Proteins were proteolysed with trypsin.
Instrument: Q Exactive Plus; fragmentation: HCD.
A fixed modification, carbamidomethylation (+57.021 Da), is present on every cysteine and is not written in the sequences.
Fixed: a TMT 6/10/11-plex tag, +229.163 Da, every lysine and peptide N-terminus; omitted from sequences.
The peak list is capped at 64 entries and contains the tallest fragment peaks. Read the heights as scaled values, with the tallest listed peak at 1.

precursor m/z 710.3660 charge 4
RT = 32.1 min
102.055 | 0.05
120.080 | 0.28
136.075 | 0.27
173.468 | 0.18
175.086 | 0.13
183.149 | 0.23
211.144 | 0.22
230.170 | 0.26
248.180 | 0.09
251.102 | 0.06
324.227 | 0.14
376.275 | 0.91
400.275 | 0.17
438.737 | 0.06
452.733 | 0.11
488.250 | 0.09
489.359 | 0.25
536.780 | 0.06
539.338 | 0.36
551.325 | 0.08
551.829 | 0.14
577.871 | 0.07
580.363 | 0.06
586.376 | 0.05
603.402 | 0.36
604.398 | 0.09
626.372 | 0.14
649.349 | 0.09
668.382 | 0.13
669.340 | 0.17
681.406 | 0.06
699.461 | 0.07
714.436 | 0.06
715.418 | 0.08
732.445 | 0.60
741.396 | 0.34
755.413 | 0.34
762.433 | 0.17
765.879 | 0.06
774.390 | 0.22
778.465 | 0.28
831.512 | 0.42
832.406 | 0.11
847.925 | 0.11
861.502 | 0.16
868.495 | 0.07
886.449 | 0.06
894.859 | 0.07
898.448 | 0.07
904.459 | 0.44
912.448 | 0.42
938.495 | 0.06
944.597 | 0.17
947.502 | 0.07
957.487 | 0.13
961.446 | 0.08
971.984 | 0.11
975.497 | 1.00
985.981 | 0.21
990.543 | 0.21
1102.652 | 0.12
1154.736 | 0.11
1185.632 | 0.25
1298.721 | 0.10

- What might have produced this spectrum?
  YFEYENDKFEFLSEYK
Certainty: very strong

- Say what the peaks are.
  102.06 E immonium; 120.08 F immonium; 136.08 Y immonium; 230.17 intact tag; 376.28 y1; 539.34 y2; 668.38 y3; 669.34 b3; 755.41 y4; 765.88 b8-NH3++; 774.39 b8++; 832.41 b4; 847.93 b9++; 868.50 y5; 912.45 b10++; 961.45 b5; 985.98 b11++

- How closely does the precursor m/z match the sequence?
  theoretical_mz=710.3675; error=-2.1 ppm.

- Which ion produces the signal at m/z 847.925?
  Peak m/z 847.925 -> b9++: the first 9 residues (YFEYENDKF), charge 2+.

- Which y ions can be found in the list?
  y1, y2, y3, y4 and y5.